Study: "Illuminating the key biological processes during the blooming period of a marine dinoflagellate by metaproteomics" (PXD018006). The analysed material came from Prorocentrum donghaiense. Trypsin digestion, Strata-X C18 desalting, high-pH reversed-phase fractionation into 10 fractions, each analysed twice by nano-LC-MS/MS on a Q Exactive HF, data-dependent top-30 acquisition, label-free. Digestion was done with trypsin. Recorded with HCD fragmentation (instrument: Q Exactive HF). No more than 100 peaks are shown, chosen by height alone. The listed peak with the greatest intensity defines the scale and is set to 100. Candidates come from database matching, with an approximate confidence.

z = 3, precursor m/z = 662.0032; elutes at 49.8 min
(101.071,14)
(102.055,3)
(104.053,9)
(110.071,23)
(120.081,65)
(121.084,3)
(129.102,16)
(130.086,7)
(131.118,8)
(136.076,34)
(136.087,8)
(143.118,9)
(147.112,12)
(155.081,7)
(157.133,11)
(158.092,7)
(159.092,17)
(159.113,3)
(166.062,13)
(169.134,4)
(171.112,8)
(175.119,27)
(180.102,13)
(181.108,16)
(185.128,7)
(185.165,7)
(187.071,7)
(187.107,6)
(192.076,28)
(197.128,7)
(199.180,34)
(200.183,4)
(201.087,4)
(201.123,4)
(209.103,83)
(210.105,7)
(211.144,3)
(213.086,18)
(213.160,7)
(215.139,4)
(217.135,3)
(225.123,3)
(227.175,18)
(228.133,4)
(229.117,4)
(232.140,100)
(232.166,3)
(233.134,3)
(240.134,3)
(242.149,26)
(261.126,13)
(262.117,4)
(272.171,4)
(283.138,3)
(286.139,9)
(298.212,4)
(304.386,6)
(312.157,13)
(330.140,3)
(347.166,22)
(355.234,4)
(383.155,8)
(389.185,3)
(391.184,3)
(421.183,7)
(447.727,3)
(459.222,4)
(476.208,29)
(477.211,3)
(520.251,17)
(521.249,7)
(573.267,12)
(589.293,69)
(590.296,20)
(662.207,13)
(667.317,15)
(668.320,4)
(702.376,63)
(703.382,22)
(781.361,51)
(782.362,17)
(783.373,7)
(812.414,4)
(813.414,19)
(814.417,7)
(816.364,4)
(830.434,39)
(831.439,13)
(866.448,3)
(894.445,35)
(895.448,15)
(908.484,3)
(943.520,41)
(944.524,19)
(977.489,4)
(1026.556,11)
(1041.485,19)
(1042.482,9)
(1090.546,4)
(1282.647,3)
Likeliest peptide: AHPDVFNLM[Oxidation]LQILEDGR
Posterior probability: 0.99
Theoretical neutral mass: 1982.9884 Da | Bonds covered: 14 of 16 | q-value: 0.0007 | Order taken from the database: A1-H2, P3-D4
Assigned peaks: y2+ (232.14), b2+ (209.10), y5+ (589.29), Imm-F (120.08), y6+ (702.38), b7+ (781.36), y8+ (943.52), y7+ (830.43), b8+ (894.45), int IL-CO (199.18), y4+ (476.21), y1+ (175.12), int LQ (242.15), Imm-H (110.07), y3+ (347.17), y6+ isotope (703.38), y5+ isotope (590.30), y8+ isotope (944.52), y7-NH3+ (813.41), b9+ (1041.49), int IL (227.18), int PD (213.09), b5+ (520.25), b7+ isotope (782.36), a2+ (181.11), b6+ (667.32), b8+ isotope (895.45), Imm-Q (101.07), y7+ isotope (831.44), int PDV (312.16), int LM[Oxidation] (261.13), int PDVFN (573.27), y9-CH4SO+ (1026.56), Imm-M (104.05), b9+ isotope (1042.48), y7-NH3+ isotope (814.42), y1-NH3+ (158.09), b2+ isotope (210.11), b4+ (421.18), int FN (262.12), int LQI (355.23), y9+ (1090.55), int PDVF (459.22), b6+ isotope (668.32), int NL (228.13), int IL-CO isotope (200.18), Imm-F isotope (121.08), b8++ (447.73), b7++ (391.18), int M[Oxidation]LQ (389.19), a8+ (866.45), y4+ isotope (477.21), Imm-E (102.06), y3-NH3+ (330.14)